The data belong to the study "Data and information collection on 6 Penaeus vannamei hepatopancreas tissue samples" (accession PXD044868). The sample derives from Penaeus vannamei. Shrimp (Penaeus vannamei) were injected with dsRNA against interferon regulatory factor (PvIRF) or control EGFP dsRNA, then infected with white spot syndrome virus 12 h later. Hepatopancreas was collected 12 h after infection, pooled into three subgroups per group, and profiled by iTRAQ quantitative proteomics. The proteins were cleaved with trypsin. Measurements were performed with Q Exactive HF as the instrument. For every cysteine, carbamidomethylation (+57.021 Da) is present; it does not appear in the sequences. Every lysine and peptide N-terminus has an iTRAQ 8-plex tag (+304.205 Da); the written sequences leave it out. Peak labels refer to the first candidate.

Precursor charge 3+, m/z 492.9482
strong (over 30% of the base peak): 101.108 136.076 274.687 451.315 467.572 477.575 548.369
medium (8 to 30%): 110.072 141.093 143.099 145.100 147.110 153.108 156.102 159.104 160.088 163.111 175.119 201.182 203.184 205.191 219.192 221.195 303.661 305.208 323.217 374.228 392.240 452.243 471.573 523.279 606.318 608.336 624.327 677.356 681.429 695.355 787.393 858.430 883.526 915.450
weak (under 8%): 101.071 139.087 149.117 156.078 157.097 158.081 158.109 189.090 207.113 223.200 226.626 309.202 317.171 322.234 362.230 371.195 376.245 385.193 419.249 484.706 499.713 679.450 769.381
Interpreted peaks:
y1+ +K 451.315
y2+ +P 548.369
y2++ 274.687
b1+ +M[+15.9949] 452.243
b3+ +VG 608.336
b5+ +SY 858.430
b4-H2O+ 677.356
imm Y 136.076
Proposed peptides:
1. M[+15.9949]VGSYAPK (99%)
PTMs: oxidation on M1 | Share of listed intensity explained: 29% | Backbone bonds with an ion: 5 of 7 | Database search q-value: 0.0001 | Precursor neutral mass: 1475.823 Da | Peptide ends: one end was not made by the enzyme | Order not fixed by the main ion series: V2-G3, S4-Y5